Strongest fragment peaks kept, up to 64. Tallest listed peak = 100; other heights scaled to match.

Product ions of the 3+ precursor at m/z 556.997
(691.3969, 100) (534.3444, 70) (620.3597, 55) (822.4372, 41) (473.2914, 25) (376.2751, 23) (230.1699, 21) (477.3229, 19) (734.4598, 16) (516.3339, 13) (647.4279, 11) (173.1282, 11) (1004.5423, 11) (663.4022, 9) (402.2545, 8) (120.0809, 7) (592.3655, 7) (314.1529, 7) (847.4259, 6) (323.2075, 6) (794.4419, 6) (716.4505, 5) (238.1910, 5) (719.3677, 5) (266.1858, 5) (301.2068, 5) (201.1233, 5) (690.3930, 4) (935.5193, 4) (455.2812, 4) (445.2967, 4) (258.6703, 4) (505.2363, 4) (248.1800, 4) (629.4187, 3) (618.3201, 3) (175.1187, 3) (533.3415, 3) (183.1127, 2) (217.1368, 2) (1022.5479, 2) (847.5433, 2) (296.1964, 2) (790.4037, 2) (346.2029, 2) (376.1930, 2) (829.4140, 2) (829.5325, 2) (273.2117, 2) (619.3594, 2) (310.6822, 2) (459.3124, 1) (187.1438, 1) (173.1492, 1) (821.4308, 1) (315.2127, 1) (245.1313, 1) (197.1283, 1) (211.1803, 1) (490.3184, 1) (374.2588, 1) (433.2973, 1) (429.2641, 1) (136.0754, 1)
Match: (+229.16)-IFC(+57.02)TALSIGTK(+229.16) (low, 55%); else (+229.16)-IFC(+57.02)TASLIGTK(+229.16) (very low, 15%)
The order of two neighbouring residues is in doubt.
What each peak is (best match): y1 = 376.2751 | y2 = 477.3229 | y3 = 534.3444 | y4 = 647.4279 | y5 = 734.4598 | y6 = 847.5433 | b2 = 490.3184 | b5 = 822.4372 | b6 = 935.5193 | b7 = 1022.5479 | y2-H2O = 459.3124 | y3-H2O = 516.3339 | y3-H2O++ = 258.6703 | y4-H2O = 629.4187 | y4-H2O++ = 315.2127 | y5-H2O = 716.4505 | y6-H2O = 829.5325 | b7-H2O = 1004.5423 | a5 = 794.4419 | int(LS-CO) = 173.1282 | int(LS-H2O) = 183.1127 | int(LS) = 201.1233 | immonium F = 120.0809 | whole tag = 230.1699

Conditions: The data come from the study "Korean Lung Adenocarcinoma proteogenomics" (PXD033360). The sample was taken from Homo sapiens. Experimental condition: material: lung tissue; clinical group: never-smoker lung adenocarcinoma without EGFR or ALK alteration; extract: tryptic peptides, high-pH reversed-phase fraction, global proteome; fraction: 9. Digestion was done with trypsin. The mass spectrometer used was Q Exactive, with HCD as the fragmentation method.